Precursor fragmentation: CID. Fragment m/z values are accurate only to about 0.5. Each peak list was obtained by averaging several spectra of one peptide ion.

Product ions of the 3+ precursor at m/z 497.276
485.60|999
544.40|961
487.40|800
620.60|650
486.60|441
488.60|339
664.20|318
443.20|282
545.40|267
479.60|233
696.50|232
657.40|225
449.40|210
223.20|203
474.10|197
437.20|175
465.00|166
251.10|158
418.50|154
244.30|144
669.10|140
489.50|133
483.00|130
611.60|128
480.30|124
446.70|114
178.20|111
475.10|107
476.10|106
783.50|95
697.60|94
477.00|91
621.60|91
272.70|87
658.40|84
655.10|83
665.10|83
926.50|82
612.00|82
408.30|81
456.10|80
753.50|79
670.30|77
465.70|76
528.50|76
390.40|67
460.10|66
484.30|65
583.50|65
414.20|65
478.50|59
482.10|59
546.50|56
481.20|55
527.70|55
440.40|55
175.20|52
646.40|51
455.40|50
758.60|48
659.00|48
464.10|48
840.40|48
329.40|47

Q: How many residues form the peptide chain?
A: Peptide length = 14 residues.

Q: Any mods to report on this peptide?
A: None to report.

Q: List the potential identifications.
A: YSGKKPATLGPNTR
Confidence in the match: very high, 99%

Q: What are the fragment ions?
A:
175.20  y1
390.40  y3
487.40  y4
244.30  y4++
544.40  y5
657.40  y6
758.60  y7
926.50  y9
464.10  y9++
620.60  y12++
414.20  y12+++
664.20  y13++
443.20  y13+++
251.10  b2
474.10  b9++
611.60  y12-H2O++
655.10  y13-H2O++
465.00  b9-H2O++
223.20  a2
272.70  y5++ or b8-H2O+++
545.40  y5 M+1

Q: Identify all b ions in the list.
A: b2 and b9.

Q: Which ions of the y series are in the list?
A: y1, y3, y4, y5, y6, y7, y9, y12 and y13.